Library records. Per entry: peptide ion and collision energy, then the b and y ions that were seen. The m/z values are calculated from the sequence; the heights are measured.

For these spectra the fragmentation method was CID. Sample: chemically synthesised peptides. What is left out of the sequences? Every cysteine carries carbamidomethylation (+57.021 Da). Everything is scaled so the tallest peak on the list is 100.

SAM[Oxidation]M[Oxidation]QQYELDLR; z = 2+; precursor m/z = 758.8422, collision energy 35
(288.20 | 31) y2;
(306.11 | 5) b3;
(403.23 | 28) y3;
(453.15 | 10) b4;
(516.31 | 35) y4;
(581.21 | 14) b5;
(606.29 | 7) y9²⁺;
(645.36 | 62) y5;
(679.81 | 100) y10²⁺;
(709.26 | 34) b6;
(715.33 | 34) y11²⁺;
(808.42 | 46) y6;
(872.33 | 22) b7;
(936.48 | 29) y7;
(1001.37 | 20) b8;
(1064.54 | 18) y8;
(1114.45 | 20) b9;
(1211.57 | 19) y9;
(1229.48 | 18) b10;
(1342.57 | 16) b11;
(1358.61 | 1) y10

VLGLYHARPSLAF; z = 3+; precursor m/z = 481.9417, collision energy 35
(166.09 | 3) y1;
(213.16 | 5) b2;
(237.12 | 1) y2;
(270.18 | 1) b3;
(342.20 | 1) b6²⁺;
(345.70 | 1) y6²⁺;
(350.21 | 1) y3;
(381.22 | 1) y7²⁺;
(383.27 | 1) b4;
(437.24 | 1) y4;
(449.75 | 1) y8²⁺;
(455.77 | 4) b8²⁺;
(531.28 | 1) y9²⁺;
(534.29 | 2) y5;
(546.33 | 1) b5;
(587.82 | 1) y10²⁺;
(604.35 | 5) b11²⁺;
(616.33 | 100) y11²⁺;
(639.87 | 31) b12²⁺;
(672.87 | 17) y12²⁺;
(683.39 | 1) b6;
(754.42 | 1) b7;
(761.43 | 1) y7;
(898.49 | 1) y8;
(910.53 | 1) b8;
(1007.58 | 1) b9;
(1061.55 | 1) y9;
(1207.69 | 1) b11

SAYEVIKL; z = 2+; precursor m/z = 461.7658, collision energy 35
(132.10 | 5) y1;
(159.08 | 21) b2;
(260.20 | 34) y2;
(301.20 | 1) y5²⁺;
(322.14 | 12) b3;
(373.28 | 24) y3;
(382.73 | 76) y6²⁺;
(396.22 | 100) b7²⁺;
(418.25 | 15) y7²⁺;
(451.18 | 10) b4;
(472.35 | 15) y4;
(550.25 | 25) b5;
(601.39 | 29) y5;
(663.33 | 92) b6;
(764.46 | 88) y6;
(791.43 | 66) b7;
(835.49 | 1) y7

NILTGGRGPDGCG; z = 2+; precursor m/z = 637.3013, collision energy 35
(228.13 | 22) b2;
(236.07 | 4) y2;
(293.09 | 7) y3;
(341.22 | 37) b3;
(359.65 | 1) y7²⁺;
(385.22 | 1) b8²⁺;
(388.16 | 1) y8²⁺;
(408.12 | 1) y4;
(416.67 | 1) y9²⁺;
(442.27 | 25) b4;
(467.20 | 3) y10²⁺;
(491.26 | 2) b10²⁺;
(499.29 | 3) b5;
(505.17 | 8) y5;
(519.77 | 2) b11²⁺;
(523.74 | 71) y11²⁺;
(556.31 | 3) b6;
(562.19 | 27) y6;
(580.28 | 5) y12²⁺;
(599.79 | 45) b12²⁺;
(712.41 | 24) b7;
(718.29 | 5) y7;
(769.43 | 8) b8;
(775.32 | 21) y8;
(832.34 | 67) y9;
(866.48 | 1) b9;
(933.38 | 100) y10;
(981.51 | 17) b10;
(1038.53 | 6) b11;
(1046.47 | 75) y11;
(1159.55 | 1) y12

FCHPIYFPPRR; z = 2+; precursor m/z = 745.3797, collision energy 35
(308.11 | 7) b2;
(331.22 | 6) y2;
(409.69 | 2) b6²⁺;
(418.23 | 1) y6²⁺;
(428.27 | 11) y3;
(445.17 | 68) b3;
(474.77 | 10) y7²⁺;
(483.22 | 8) b7²⁺;
(523.30 | 64) y8²⁺;
(525.33 | 42) y4;
(531.75 | 6) b8²⁺;
(542.22 | 7) b4;
(580.27 | 12) b9²⁺;
(591.83 | 92) y9²⁺;
(655.30 | 44) b5;
(658.32 | 15) b10²⁺;
(671.85 | 23) y10²⁺;
(672.39 | 47) y5;
(818.37 | 43) b6;
(835.46 | 22) y6;
(948.54 | 12) y7;
(965.43 | 60) b7;
(1045.59 | 100) y8;
(1159.54 | 2) b9;
(1182.65 | 5) y9;
(1315.64 | 70) b10

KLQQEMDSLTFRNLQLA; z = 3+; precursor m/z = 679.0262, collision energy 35
(203.14 | 2) y2;
(242.19 | 1) b2;
(314.18 | 1) b5²⁺;
(331.20 | 3) y3;
(370.24 | 1) b3;
(379.70 | 1) b6²⁺;
(431.25 | 1) y7²⁺;
(437.21 | 1) b7²⁺;
(444.28 | 1) y4;
(480.73 | 1) b8²⁺;
(481.77 | 1) y8²⁺;
(498.30 | 1) b4;
(537.27 | 2) b9²⁺;
(538.32 | 1) y9²⁺;
(558.32 | 1) y5;
(587.79 | 3) b10²⁺;
(627.35 | 1) b5;
(639.35 | 1) y11²⁺;
(661.33 | 5) b11²⁺;
(714.43 | 1) y6;
(739.38 | 5) b12²⁺;
(758.39 | 1) b6;
(769.39 | 1) y13²⁺;
(796.40 | 4) b13²⁺;
(833.42 | 1) y14²⁺;
(852.94 | 36) b14²⁺;
(861.49 | 2) y7;
(873.41 | 1) b7;
(897.45 | 1) y15²⁺;
(916.97 | 100) b15²⁺;
(953.99 | 1) y16²⁺;
(960.45 | 1) b8;
(962.54 | 2) y8;
(973.51 | 3) b16²⁺;
(1073.53 | 1) b9;
(1075.63 | 1) y9;
(1162.66 | 1) y10;
(1174.58 | 1) b10;
(1277.68 | 1) y11;
(1591.79 | 1) b13;
(1704.87 | 1) b14

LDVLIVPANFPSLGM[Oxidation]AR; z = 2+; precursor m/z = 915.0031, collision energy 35
(328.19 | 3) b3;
(393.19 | 1) y3;
(441.27 | 7) b4;
(450.21 | 1) y4;
(540.27 | 12) y10²⁺;
(554.35 | 12) b5;
(563.30 | 1) y5;
(588.80 | 5) y11²⁺;
(638.33 | 4) y12²⁺;
(650.33 | 2) y6;
(653.42 | 23) b6;
(694.87 | 1) y13²⁺;
(747.38 | 11) y7;
(750.48 | 1) b7;
(751.41 | 3) y14²⁺;
(800.95 | 1) y15²⁺;
(821.51 | 4) b8;
(858.46 | 3) y16²⁺;
(894.45 | 5) y8;
(935.56 | 2) b9;
(1008.49 | 3) y9;
(1079.53 | 2) y10;
(1082.62 | 5) b10;
(1176.58 | 100) y11;
(1179.68 | 3) b11;
(1266.71 | 1) b12;
(1275.65 | 23) y12;
(1379.79 | 1) b13;
(1388.74 | 3) y13;
(1436.81 | 1) b14;
(1501.82 | 1) y14;
(1583.85 | 1) b15;
(1600.89 | 1) y15;
(1654.89 | 3) b16

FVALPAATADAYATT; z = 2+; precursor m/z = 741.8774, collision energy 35
(221.11 | 4) y2;
(247.14 | 17) b2;
(292.15 | 5) y3;
(318.18 | 43) b3;
(431.27 | 83) b4;
(455.21 | 7) y4;
(526.25 | 5) y5;
(528.32 | 3) b5;
(599.36 | 11) b6;
(641.28 | 12) y6;
(670.39 | 73) b7;
(712.31 | 41) y7;
(771.44 | 44) b8;
(813.36 | 67) y8;
(842.48 | 18) b9;
(884.40 | 10) y9;
(955.44 | 2) y10;
(957.50 | 8) b10;
(1028.54 | 22) b11;
(1052.49 | 100) y11;
(1165.57 | 13) y12;
(1191.60 | 36) b12;
(1236.61 | 2) y13;
(1262.64 | 37) b13;
(1335.68 | 1) y14;
(1363.69 | 3) b14

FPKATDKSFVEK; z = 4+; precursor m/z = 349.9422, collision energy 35
(138.58 | 1) y2²⁺;
(147.11 | 1) y1;
(187.12 | 1) b3²⁺;
(188.12 | 1) y3²⁺;
(222.63 | 1) b4²⁺;
(245.13 | 1) b2;
(261.65 | 1) y4²⁺;
(273.16 | 1) b5²⁺;
(276.16 | 2) y2;
(284.82 | 1) y7³⁺;
(292.49 | 1) b8³⁺;
(305.17 | 1) y5²⁺;
(318.50 | 1) y8³⁺;
(330.67 | 1) b6²⁺;
(341.52 | 9) b9³⁺;
(342.18 | 1) y9³⁺;
(369.21 | 2) y6²⁺;
(373.22 | 1) b3;
(374.54 | 1) b10³⁺;
(375.22 | 3) y3;
(384.88 | 3) y10³⁺;
(394.72 | 2) b7²⁺;
(417.23 | 100) y11³⁺;
(417.55 | 100) b11³⁺;
(426.73 | 4) y7²⁺;
(438.23 | 1) b8²⁺;
(444.26 | 1) b4;
(477.25 | 2) y8²⁺;
(511.77 | 2) b9²⁺;
(512.77 | 5) y9²⁺;
(522.29 | 1) y4;
(545.31 | 1) b5;
(561.30 | 3) b10²⁺;
(576.82 | 1) y10²⁺;
(609.32 | 1) y5;
(625.82 | 1) b11²⁺;
(660.34 | 1) b6;
(737.42 | 1) y6;
(788.43 | 1) b7

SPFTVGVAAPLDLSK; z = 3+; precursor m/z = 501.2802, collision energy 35
(147.11 | 1) y1;
(174.12 | 1) y3²⁺;
(185.09 | 2) b2;
(288.17 | 1) y5²⁺;
(332.16 | 1) b3;
(336.70 | 60) y6²⁺;
(347.23 | 1) y3;
(372.22 | 19) y7²⁺;
(407.74 | 11) y8²⁺;
(433.21 | 72) b4;
(457.27 | 8) y9²⁺;
(462.26 | 5) y4;
(485.78 | 10) y10²⁺;
(532.28 | 1) b5;
(535.32 | 1) y11²⁺;
(575.34 | 4) y5;
(585.84 | 1) y12²⁺;
(589.30 | 5) b6;
(659.37 | 2) y13²⁺;
(672.39 | 100) y6;
(688.37 | 19) b7;
(707.90 | 1) y14²⁺;
(743.43 | 13) y7;
(759.40 | 49) b8;
(814.47 | 5) y8;
(830.44 | 15) b9

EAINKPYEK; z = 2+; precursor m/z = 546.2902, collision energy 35
(201.09 | 20) b2;
(276.16 | 9) y2;
(314.17 | 7) b3;
(327.18 | 1) b6²⁺;
(332.69 | 1) y5²⁺;
(389.71 | 32) y6²⁺;
(428.21 | 11) b4;
(439.22 | 8) y3;
(446.25 | 96) y7²⁺;
(473.24 | 3) b8²⁺;
(481.77 | 70) y8²⁺;
(536.27 | 93) y4;
(556.31 | 3) b5;
(653.36 | 2) b6;
(664.37 | 46) y5;
(778.41 | 100) y6;
(816.43 | 11) b7;
(891.49 | 29) y7;
(945.47 | 43) b8;
(962.53 | 2) y8

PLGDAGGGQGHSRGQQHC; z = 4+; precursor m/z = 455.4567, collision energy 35
(179.05 | 19) y1;
(211.14 | 22) b2;
(262.45 | 1) y6³⁺;
(268.17 | 4) b3;
(291.46 | 1) y7³⁺;
(315.13 | 1) y5²⁺;
(316.11 | 3) y2;
(337.15 | 7) y8³⁺;
(356.16 | 9) y9³⁺;
(383.19 | 14) b4;
(393.18 | 10) y6²⁺;
(397.53 | 6) b13³⁺;
(398.84 | 16) y10³⁺;
(416.53 | 3) b14³⁺;
(417.85 | 15) y11³⁺;
(436.69 | 28) y7²⁺;
(436.86 | 28) y12³⁺;
(455.87 | 1) y13³⁺;
(474.22 | 13) b11²⁺;
(479.54 | 97) y14³⁺;
(501.91 | 5) b16³⁺;
(505.22 | 15) y8²⁺;
(511.25 | 11) b6;
(517.74 | 14) b12²⁺;
(517.89 | 14) y15³⁺;
(533.73 | 43) y9²⁺;
(536.89 | 100) y16³⁺;
(547.59 | 41) b17³⁺;
(572.22 | 6) y4;
(574.59 | 51) y17³⁺;
(595.79 | 1) b13²⁺;
(597.76 | 12) y10²⁺;
(624.30 | 1) b14²⁺;
(625.29 | 4) b8;
(626.27 | 17) y11²⁺;
(629.25 | 6) y5;
(654.78 | 37) y12²⁺;
(683.29 | 66) y13²⁺;
(688.33 | 1) b15²⁺;
(718.81 | 25) y14²⁺;
(752.36 | 13) b16²⁺;
(753.35 | 4) b9;
(776.33 | 7) y15²⁺;
(785.35 | 1) y6;
(804.84 | 9) y16²⁺;
(872.38 | 1) y7;
(947.43 | 1) b11;
(1190.57 | 1) b13